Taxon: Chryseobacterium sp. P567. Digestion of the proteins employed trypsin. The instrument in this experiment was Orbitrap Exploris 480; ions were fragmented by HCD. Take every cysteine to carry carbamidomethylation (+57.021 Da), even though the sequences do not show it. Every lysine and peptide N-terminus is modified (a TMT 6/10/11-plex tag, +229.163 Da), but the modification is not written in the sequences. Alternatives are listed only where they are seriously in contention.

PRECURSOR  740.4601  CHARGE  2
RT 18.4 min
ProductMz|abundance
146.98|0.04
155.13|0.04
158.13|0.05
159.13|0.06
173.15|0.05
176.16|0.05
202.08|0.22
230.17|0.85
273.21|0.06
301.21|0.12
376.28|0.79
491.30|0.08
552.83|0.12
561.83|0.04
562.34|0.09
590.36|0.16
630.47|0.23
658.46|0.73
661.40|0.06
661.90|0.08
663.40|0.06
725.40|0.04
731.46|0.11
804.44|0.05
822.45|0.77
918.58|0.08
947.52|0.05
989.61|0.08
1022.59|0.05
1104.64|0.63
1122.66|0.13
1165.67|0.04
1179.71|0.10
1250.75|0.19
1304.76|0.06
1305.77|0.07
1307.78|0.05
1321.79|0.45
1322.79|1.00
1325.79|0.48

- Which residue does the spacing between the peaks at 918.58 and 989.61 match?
  A residue mass of 71.04, that of alanine (A), matches the observed gap of 71.03.

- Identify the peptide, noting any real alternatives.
  AKPYADK
Confidence: 99%

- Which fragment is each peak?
  intact tag 230.17; y1 376.28; y5 822.45; b2 658.46; b6 1104.64; a2 630.47; y6++ 590.36; b1 301.21; b6++ 552.83; p-H2O++ 731.46; y6 1179.71; y3 562.34; b4 918.58; b5 989.61; y2 491.30; a1 273.21; y5-H2O 804.44; y4 725.40

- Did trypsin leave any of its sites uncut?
  No missed sites.